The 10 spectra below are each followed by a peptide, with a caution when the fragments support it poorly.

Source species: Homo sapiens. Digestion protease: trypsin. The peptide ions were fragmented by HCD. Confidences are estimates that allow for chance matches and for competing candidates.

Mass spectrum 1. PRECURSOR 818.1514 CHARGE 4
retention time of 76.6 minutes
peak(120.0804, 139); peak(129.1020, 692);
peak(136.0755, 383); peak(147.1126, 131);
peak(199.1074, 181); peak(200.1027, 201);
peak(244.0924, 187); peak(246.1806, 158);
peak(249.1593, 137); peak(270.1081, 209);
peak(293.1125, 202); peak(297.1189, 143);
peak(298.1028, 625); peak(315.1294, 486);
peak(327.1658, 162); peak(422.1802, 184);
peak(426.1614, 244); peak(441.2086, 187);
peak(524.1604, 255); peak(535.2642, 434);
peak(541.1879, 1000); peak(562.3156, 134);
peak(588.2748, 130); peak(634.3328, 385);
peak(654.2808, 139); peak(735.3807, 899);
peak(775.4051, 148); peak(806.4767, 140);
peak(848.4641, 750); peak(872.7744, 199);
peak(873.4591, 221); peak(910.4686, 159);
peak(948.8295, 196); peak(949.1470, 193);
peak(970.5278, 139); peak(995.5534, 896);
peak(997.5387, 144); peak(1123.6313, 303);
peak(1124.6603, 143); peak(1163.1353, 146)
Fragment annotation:
- y3 +C[+57.0215]SR, 422.18
- y4 +L, 535.26
- y5 +V, 634.33
- y6 +T, 735.38
- y7 +L, 848.46
- y9 +KF, 1123.63
- y9^2, 562.32
- y20^3, 775.41
- y22^3 +YE, 872.77
- y23^3 +L, 910.47
- b3 +[-17.0265]-QDA, 298.10
- b4 +Q, 426.16
- b5 +D, 541.19
- b5-NH3, 524.16
- a3, 270.11
- int. AQ, 200.10
- int. QD, 244.09
- int. YE, 293.11
- int. DAQ, 315.13
- immonium F, 120.08
- immonium Y, 136.08
Best hit: [-17.0265]-QDAQDLYEAGEKKWGTDEVKFLTVLC[+57.0215]SR (confidence 0.90)
Modified residues: cyclisation to pyroglutamate on the N-terminus and carbamidomethylation on C26
Intensity explained: 64%
Protein match: Annexin A4 (ANXA4, P09525)
Protein's organism: Homo sapiens

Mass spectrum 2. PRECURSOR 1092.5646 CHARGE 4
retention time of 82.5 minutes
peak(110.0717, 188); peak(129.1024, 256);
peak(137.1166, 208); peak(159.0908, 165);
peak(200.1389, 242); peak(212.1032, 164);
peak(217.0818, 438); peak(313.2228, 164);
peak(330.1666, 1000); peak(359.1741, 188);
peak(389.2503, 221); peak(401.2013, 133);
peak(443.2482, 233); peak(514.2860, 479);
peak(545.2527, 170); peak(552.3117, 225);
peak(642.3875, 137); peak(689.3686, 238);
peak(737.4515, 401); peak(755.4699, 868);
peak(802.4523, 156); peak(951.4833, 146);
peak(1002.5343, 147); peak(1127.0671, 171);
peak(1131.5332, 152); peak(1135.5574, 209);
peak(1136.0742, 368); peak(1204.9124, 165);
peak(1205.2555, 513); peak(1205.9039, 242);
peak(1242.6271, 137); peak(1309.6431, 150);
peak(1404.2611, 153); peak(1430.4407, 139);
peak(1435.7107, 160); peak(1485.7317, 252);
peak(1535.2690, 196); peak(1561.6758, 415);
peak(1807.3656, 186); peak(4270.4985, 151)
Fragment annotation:
- y3 +LTR, 389.25
- y4 +Y, 552.31
- y5 +H, 689.37
- y6 +L, 802.45
- y8 +EA, 1002.53
- y20^2, 1135.56
- y31^3, 1204.91
- y32^3 +I, 1242.63
- b2 +SE, 217.08
- b3 +L, 330.17
- b4 +I, 443.25
- b5 +A, 514.29
- b6 +K, 642.39
- b7 +I, 755.47
- y20-NH3^2, 1127.07
- b7-H2O, 737.45
- int. AK, 200.14
- int. PN, 212.10
- int. IAK, 313.22
- int. PNFW, 545.25
- immonium H, 110.07
- immonium W, 159.09
- y31^3 isotope, 1205.26
Best hit: SELIAKIPNFWVTTFVNHPQVSALLGEEDEEALHYLTR (confidence 0.90)
Modified residues: none
Intensity explained: 66%
Protein match: Protein SET (SET, Q01105)
Protein's organism: Homo sapiens

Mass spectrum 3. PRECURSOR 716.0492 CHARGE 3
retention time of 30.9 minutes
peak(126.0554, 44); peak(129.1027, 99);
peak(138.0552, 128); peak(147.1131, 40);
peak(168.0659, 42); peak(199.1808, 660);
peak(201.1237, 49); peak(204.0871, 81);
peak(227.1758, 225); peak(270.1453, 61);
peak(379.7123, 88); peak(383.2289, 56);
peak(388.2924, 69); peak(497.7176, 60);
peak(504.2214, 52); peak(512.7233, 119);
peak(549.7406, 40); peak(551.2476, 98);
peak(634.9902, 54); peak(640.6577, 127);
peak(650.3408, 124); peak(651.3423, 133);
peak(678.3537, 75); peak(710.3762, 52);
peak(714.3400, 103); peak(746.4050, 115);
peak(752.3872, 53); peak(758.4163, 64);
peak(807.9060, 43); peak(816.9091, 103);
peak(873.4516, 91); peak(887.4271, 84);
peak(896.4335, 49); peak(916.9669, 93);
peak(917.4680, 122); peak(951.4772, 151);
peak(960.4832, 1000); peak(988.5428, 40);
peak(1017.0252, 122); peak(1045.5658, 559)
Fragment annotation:
- y1 +K, 147.11
- y3 +KL, 388.29
- y7, 746.41
- y9 +NK, 988.54
- y13^2, 752.39
- y14^2 +E, 816.91
- y15^2 +I, 873.45
- y16^2 +S, 916.97
- y17^2 +S, 960.48
- y17^3, 640.66
- y18^2 +I, 1017.03
- y18^3, 678.35
- b2 +II, 227.18
- y1-H2O, 129.10
- y14-H2O^2, 807.91
- y17-H2O^2, 951.48
- b4-H2O, 383.23
- a2, 199.18
- p-NH3^3, 710.38
- int. IS, 201.12
- y16^2 isotope, 917.47
Best hit: IISSIEQ[+0.9840]KEENKGGEDKLK (confidence 0.90); or IISSIEQKEEN[+0.9840]KGGEDKLK (confidence 0.05)
Modified residues: deamidation on Q7
Intensity explained: 63%
Protein match: 14-3-3 protein epsilon (YWHAE, P62258)
Protein's organism: Homo sapiens

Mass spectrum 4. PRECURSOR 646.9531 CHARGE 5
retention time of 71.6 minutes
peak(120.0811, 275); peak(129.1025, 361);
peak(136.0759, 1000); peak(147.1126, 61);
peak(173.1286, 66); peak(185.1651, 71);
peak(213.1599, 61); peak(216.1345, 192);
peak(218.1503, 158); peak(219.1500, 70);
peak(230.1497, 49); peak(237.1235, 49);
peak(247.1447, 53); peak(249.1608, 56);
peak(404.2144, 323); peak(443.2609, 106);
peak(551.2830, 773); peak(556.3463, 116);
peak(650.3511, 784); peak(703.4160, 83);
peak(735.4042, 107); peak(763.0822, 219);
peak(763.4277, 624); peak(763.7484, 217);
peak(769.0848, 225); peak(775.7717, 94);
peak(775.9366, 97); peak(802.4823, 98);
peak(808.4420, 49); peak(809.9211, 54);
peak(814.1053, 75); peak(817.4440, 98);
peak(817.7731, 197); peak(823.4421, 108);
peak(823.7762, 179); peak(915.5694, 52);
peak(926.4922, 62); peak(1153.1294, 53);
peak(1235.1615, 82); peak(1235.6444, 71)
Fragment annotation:
- y1 +K, 147.11
- y2 +A, 218.15
- y4 +GE, 404.21
- y5 +F, 551.28
- y6 +V, 650.35
- y8 +YI, 926.49
- b2 +SK, 216.13
- b4 +NI, 443.26
- b5 +L, 556.35
- b6 +F, 703.42
- b7 +V, 802.48
- b8 +I, 915.57
- b20^3, 735.40
- b21^2 +T, 1153.13
- b21^3, 769.08
- b22^3 +Y, 823.44
- y1-H2O, 129.10
- p^4, 808.44
- int. VI-CO, 185.17
- int. VI, 213.16
- int. FV-CO, 219.15
- int. TK, 230.15
- int. FV, 247.14
- immonium F, 120.08
- immonium Y, 136.08
- b22^3 isotope, 823.78
Best hit: SKNILFVITKPDVYKSPASDTYIVFGEAK (confidence 0.99)
Modified residues: none
Intensity explained: 73%
Protein match: Nascent polypeptide-associated complex subunit alpha (NACA, Q13765)
Protein's organism: Homo sapiens

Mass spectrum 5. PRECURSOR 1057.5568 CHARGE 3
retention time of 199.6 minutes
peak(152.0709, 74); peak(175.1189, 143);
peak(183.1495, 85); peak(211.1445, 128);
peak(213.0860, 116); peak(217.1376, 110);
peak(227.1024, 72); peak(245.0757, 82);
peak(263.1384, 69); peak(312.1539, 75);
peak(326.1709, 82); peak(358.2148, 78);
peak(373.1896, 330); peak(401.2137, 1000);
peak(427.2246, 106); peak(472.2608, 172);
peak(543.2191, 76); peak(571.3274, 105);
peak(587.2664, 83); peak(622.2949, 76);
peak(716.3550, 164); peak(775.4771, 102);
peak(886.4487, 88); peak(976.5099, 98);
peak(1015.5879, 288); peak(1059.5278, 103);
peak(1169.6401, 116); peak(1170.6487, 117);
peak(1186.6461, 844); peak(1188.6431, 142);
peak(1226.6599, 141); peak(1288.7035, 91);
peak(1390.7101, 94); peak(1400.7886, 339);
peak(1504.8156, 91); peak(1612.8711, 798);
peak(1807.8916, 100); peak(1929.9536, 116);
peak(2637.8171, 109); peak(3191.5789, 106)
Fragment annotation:
- y1 +R, 175.12
- y3 +PE, 401.21
- y6 +SID, 716.36
- y8 +FI, 976.51
- y10 +PL, 1186.65
- y12 +LT, 1400.79
- y14 +PD, 1612.87
- b3 +MIQ, 373.19
- b4 +V, 472.26
- b5 +V, 571.33
- a2, 217.14
- int. LP-CO, 183.15
- int. LP, 211.14
- int. PD, 213.09
- int. PE, 227.10
- int. DE, 245.08
- int. LPD, 326.17
- int. PLF, 358.21
Best hit: MIQVVDEIDSITTLPDLTPLFISIDPER (confidence 0.90)
Modified residues: none
Intensity explained: 67%
Protein match: Protein SCO1 homolog, mitochondrial (SCO1, O75880)
Protein's organism: Homo sapiens

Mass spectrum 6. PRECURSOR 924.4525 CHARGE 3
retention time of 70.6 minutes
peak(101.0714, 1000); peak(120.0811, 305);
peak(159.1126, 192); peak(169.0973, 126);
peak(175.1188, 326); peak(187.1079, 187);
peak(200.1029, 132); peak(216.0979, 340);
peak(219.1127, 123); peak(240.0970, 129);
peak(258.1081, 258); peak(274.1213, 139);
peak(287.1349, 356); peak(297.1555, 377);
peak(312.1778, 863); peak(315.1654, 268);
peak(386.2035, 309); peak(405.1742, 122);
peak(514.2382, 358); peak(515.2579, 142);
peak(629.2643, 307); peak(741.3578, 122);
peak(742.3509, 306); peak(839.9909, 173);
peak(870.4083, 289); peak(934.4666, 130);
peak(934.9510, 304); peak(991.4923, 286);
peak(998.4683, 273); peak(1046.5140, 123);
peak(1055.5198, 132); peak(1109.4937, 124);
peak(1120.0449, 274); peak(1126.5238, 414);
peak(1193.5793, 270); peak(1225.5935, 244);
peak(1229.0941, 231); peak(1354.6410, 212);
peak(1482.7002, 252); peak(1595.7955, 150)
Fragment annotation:
- y1 +R, 175.12
- y2 +H, 312.18
- y4 +SD, 514.24
- y5 +N[+0.9840], 629.26
- y6 +L, 742.35
- y7 +Q, 870.41
- y8 +Q, 998.47
- y9 +Q, 1126.52
- y10 +V, 1225.59
- y11 +E, 1354.64
- y12 +Q, 1482.70
- y15^2 +C[+57.0215]LL, 934.95
- y16^2 +L, 991.49
- y17^2 +Q, 1055.52
- y18^2 +E, 1120.04
- y19^2 +F, 1193.58
- y20^2 +A, 1229.09
- b2 +VS, 187.11
- b3 +Q, 315.17
- b4 +A, 386.20
- y9-NH3, 1109.49
- y17-H2O^2, 1046.51
- b2-H2O, 169.10
- b3-H2O, 297.16
- b5-H2O, 515.26
- a2, 159.11
- int. QA, 200.10
- int. SQ, 216.10
- int. AF, 219.11
- int. EQ-H2O, 240.10
- int. EQ, 258.11
- int. LC[+57.0215], 274.12
- int. SQA, 287.13
- int. FEQ, 405.17
- immonium Q, 101.07
- immonium F, 120.08
Best hit: VSQAFEQLC[+57.0215]LLQEVQQQLN[+0.9840]SDHR (confidence 0.99)
Modified residues: carbamidomethylation on C9 and deamidation on N19
Intensity explained: 95%
Protein match: Tektin-2 (TEKT2, Q9UIF3)
Protein's organism: Homo sapiens

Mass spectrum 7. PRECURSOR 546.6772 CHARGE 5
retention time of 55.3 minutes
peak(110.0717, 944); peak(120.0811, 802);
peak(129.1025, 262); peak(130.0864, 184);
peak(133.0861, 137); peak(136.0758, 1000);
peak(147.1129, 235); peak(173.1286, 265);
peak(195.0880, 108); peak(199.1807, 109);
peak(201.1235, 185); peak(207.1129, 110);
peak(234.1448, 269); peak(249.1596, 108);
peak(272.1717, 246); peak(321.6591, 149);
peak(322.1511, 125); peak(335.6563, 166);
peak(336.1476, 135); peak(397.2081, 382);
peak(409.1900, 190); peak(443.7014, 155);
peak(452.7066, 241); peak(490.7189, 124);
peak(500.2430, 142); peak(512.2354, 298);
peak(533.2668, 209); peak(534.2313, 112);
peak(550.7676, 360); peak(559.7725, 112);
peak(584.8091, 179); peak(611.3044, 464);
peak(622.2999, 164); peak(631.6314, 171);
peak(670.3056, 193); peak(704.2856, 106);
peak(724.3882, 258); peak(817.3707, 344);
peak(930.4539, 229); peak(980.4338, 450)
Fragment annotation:
- y1 +K, 147.11
- y2 +S, 234.14
- y3 +Y, 397.21
- y4 +D, 512.24
- y5 +V, 611.30
- y6 +L, 724.39
- y10^2, 584.81
- b5, 670.31
- b5^2, 335.66
- b6 +F, 817.37
- b6^2, 409.19
- b7^2 +S, 452.71
- b9^2 +LT, 559.77
- y1-H2O, 129.10
- y1-NH3, 130.09
- b7-H2O^2, 443.70
- b8-H2O^2, 500.24
- b9-H2O^2, 550.77
- int. SL-CO, 173.13
- int. HG, 195.09
- int. SL, 201.12
- immonium H, 110.07
- immonium F, 120.08
- immonium Y, 136.08
Best hit: DRFNHFSLTLNTNHGHILVDYSK at M+1 (confidence 0.35); or DRFNHFSLTLNTN[+0.9840]HGHILVDYSK (confidence 0.30); or DRFNHFSLTLN[+0.9840]TNHGHILVDYSK (confidence 0.25)
Protein match: Glucose-6-phosphate isomerase (GPI, P06744)
Protein's organism: Homo sapiens

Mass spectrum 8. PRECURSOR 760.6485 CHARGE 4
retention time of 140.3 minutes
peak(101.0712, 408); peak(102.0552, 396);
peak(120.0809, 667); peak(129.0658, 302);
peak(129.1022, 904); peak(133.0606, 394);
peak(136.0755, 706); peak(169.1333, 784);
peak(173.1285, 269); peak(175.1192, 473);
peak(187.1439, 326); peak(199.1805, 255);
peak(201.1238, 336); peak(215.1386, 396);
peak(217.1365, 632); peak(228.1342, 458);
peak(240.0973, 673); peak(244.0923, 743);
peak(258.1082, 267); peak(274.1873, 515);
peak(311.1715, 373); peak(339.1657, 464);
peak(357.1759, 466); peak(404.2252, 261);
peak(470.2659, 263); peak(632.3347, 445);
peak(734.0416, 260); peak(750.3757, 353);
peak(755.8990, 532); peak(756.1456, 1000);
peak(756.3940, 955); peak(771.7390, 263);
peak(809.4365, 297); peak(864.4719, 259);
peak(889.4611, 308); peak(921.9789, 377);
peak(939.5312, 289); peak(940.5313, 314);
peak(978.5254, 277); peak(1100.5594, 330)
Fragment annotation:
- y1 +R, 175.12
- y2 +V, 274.19
- y14^2, 864.47
- y15^2 +D, 921.98
- y16^2 +L, 978.53
- y18^2 +DE, 1100.56
- y18^3, 734.04
- y19^3 +L, 771.74
- y20^3 +L, 809.44
- b2-NH3, 240.10
- b3-NH3, 339.17
- a1, 101.07
- p-H2O^4, 755.90
- p-NH3^4, 756.15
- int. VQE, 357.18
- immonium E, 102.06
- p-NH3^4 isotope, 756.39
Best hit: QQVQELLDELDEQKAQLEEQLKEVR at M+1 (confidence 0.50); or Q[+0.9840]QVQELLDELDEQKAQLEEQLKEVR (confidence 0.30); or QQ[+0.9840]VQELLDELDEQKAQLEEQLKEVR (confidence 0.10)
Protein match: Epidermal growth factor receptor substrate 15 (EPS15, P42566)
Protein's organism: Homo sapiens

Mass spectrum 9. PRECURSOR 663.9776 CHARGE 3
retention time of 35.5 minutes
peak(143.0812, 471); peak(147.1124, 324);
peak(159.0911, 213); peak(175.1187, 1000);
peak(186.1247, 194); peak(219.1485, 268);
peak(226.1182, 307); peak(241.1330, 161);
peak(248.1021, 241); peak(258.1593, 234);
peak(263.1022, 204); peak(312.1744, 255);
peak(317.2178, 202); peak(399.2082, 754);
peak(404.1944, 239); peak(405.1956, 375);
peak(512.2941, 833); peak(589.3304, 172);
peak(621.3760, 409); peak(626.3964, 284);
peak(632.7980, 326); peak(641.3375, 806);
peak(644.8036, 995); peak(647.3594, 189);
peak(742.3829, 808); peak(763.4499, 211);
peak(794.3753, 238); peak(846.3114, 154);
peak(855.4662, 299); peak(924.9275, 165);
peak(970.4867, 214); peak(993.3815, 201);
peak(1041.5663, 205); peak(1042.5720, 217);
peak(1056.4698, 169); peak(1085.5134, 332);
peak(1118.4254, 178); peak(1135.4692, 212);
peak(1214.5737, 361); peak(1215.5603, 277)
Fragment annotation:
- y1 +R, 175.12
- y2 +H, 312.17
- y3 +S, 399.21
- y4 +L, 512.29
- y5 +E, 641.34
- y6 +T, 742.38
- y7 +L, 855.47
- y8 +D, 970.49
- y9 +D, 1085.51
- y10 +E, 1214.57
- b1 +[+43.0058]-V, 143.08
- b9, 1135.47
- b9-NH3, 1118.43
- int. FD, 263.10
Best hit: [+43.0058]-VFDENKEDDLTELSHR (confidence 0.99)
Modified residues: carbamylation on the N-terminus
Intensity explained: 49%
Protein match: Protein diaphanous homolog 2 (DIAPH2, O60879)
Protein's organism: Homo sapiens

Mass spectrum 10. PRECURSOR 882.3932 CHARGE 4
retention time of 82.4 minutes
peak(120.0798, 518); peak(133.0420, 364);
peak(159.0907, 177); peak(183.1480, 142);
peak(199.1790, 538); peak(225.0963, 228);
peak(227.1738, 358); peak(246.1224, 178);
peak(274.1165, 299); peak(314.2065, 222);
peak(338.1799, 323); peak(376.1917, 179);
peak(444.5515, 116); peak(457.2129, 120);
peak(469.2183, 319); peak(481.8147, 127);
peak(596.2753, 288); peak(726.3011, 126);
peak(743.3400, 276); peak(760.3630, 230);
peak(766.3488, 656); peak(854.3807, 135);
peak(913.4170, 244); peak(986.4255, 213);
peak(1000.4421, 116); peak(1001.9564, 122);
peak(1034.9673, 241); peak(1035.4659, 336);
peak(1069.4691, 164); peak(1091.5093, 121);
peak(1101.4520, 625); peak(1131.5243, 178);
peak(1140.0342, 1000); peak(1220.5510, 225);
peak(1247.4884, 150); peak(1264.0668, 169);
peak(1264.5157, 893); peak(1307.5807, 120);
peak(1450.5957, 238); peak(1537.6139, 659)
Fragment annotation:
- y6, 854.38
- y16^2, 1034.97
- y17^2 +L, 1091.51
- y18^2 +P, 1140.03
- y18^3, 760.36
- b2 +SH, 225.10
- b3 +I, 338.18
- b4 +M, 469.22
- b7 +PAE, 766.35
- b8 +F, 913.42
- b8^2, 457.21
- b9 +S, 1000.44
- y18-NH3^2, 1131.52
- b10-H2O, 1069.47
- immonium F, 120.08
- immonium C(cam), 133.04
- immonium W, 159.09
- y16^2 isotope, 1035.47
Best hit: SHIMPAEFSSC[+57.0215]PLNSDEEVNKWLHFYEMK at M+1 (confidence 0.70); or SHIMPAEFSSC[+57.0215]PLNSDEEVN[+0.9840]KWLHFYEMK (confidence 0.10); or SHIMPAEFSSC[+57.0215]PLN[+0.9840]SDEEVNKWLHFYEMK (confidence 0.10)
Protein match: Ester hydrolase C11orf54 (C11orf54, Q9H0W9)
Protein's organism: Homo sapiens